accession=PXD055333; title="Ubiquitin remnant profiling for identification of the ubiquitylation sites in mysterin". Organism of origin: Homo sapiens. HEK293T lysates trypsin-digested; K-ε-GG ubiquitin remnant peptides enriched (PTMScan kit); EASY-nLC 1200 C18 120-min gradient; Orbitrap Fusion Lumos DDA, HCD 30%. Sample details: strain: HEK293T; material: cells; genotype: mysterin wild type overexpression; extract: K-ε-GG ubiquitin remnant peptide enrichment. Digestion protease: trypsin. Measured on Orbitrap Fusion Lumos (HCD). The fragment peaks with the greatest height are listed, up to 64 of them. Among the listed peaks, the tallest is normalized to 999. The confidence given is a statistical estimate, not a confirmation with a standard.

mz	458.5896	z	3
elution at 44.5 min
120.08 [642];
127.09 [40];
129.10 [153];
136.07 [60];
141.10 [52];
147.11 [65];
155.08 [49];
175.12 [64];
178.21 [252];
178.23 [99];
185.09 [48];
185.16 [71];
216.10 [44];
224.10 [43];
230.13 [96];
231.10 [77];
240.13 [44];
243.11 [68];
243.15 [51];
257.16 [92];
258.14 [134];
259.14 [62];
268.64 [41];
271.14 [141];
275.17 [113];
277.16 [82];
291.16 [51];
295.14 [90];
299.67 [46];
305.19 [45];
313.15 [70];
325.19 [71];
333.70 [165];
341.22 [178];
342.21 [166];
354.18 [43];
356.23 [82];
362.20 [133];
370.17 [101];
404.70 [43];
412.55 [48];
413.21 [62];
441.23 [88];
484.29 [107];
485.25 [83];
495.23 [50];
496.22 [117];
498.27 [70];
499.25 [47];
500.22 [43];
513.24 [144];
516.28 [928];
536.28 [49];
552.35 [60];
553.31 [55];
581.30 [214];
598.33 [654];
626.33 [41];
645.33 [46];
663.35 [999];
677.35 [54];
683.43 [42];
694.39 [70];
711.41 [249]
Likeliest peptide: IK(gg)QNIFGPSQK
Assignment confidence: 99%
Modifications: a diglycine remnant of ubiquitin on K2; Formula: C61H100N18O18; Precursor error: +0.5 ppm; Matched intensity: 67%; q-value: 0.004; From protein: E3 ubiquitin-protein ligase RNF213 (RNF213, Q63HN8); Species: Homo sapiens
Fragment assignments:
120.08 [642] imm. F;
127.09 [40] GP-CO internal;
129.10 [153] y1-H2O;
136.07 [60] unassigned;
141.10 [52] unassigned;
147.11 [65] y1;
155.08 [49] GP internal;
175.12 [64] unassigned;
178.21 [252] unassigned;
178.23 [99] unassigned;
185.09 [48] PS internal;
185.16 [71] unassigned;
216.10 [44] SQ internal;
224.10 [43] unassigned;
230.13 [96] y4²⁺;
231.10 [77] unassigned;
240.13 [44] unassigned;
243.11 [68] QN internal;
243.15 [51] unassigned;
257.16 [92] y2-H2O;
258.14 [134] y2-NH3;
259.14 [62] unassigned;
268.64 [41] unassigned;
271.14 [141] unassigned;
275.17 [113] y2;
277.16 [82] unassigned;
291.16 [51] b4-NH3²⁺;
295.14 [90] PSQ-H2O internal;
299.67 [46] b4²⁺;
305.19 [45] unassigned;
313.15 [70] PSQ internal;
325.19 [71] unassigned;
333.70 [165] unassigned;
341.22 [178] unassigned;
342.21 [166] unassigned;
354.18 [43] unassigned;
356.23 [82] b2;
362.20 [133] y3;
370.17 [101] GPSQ internal;
404.70 [43] unassigned;
412.55 [48] unassigned;
413.21 [62] unassigned;
441.23 [88] unassigned;
484.29 [107] b3;
485.25 [83] K(gg)QN internal;
495.23 [50] unassigned;
496.22 [117] unassigned;
498.27 [70] y5-H2O;
499.25 [47] y5-NH3;
500.22 [43] unassigned;
513.24 [144] unassigned;
516.28 [928] y5;
536.28 [49] unassigned;
552.35 [60] unassigned;
553.31 [55] unassigned;
581.30 [214] b4-NH3;
598.33 [654] b4;
626.33 [41] unassigned;
645.33 [46] y6-H2O;
663.35 [999] y6;
677.35 [54] unassigned;
683.43 [42] unassigned;
694.39 [70] b5-NH3;
711.41 [249] b5